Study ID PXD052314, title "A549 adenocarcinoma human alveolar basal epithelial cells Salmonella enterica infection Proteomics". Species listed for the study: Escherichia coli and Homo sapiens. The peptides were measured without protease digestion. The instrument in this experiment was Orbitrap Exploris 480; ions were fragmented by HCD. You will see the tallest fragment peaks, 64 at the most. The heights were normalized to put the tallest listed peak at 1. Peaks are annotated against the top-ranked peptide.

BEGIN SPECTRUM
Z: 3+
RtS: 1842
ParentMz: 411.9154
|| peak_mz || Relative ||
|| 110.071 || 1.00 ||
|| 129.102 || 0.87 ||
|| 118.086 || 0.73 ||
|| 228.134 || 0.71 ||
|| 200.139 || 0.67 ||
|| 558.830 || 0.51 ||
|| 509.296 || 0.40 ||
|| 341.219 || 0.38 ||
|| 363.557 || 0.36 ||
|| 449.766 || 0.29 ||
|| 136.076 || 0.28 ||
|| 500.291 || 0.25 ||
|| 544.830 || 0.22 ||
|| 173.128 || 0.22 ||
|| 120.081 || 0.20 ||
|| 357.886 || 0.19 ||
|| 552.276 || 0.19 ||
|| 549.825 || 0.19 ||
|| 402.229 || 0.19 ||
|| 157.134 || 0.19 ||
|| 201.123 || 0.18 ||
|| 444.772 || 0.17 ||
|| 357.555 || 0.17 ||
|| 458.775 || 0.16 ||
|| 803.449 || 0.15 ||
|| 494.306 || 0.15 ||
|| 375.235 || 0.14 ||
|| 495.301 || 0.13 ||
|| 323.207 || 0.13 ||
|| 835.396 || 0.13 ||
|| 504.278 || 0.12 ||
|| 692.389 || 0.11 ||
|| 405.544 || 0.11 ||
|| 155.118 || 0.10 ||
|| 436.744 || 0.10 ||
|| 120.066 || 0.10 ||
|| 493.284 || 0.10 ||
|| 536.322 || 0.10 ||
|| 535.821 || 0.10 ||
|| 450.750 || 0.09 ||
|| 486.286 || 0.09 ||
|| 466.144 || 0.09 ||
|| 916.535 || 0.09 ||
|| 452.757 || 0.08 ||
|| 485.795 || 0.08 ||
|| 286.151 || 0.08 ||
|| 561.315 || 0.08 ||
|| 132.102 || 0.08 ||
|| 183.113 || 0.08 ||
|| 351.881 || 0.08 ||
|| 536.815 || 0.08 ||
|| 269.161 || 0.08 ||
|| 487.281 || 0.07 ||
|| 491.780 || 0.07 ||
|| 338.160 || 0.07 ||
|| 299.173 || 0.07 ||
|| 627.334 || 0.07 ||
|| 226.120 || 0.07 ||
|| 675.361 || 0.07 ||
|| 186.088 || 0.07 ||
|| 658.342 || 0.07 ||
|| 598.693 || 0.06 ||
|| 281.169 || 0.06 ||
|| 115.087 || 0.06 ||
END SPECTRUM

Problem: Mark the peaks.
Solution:
118.086 y1 +V
286.151 b2 +ER
561.315 b4 +FK
675.361 b5 +N
803.449 b6 +K
402.229 b6(2+)
916.535 b7 +I
458.775 b7(2+)
509.296 b8(2+) +T
558.830 b9(2+) +V
449.766 b7-H2O(2+)
500.291 b8-H2O(2+)
549.825 b9-H2O(2+)
120.081 Imm-F

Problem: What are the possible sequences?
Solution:
#1 ERFKNKITVV, probability 0.99

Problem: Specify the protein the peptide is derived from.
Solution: Ribosomal protein eL22-like (RPL22L1, Q6P5R6, Homo sapiens), residues 58 to 67.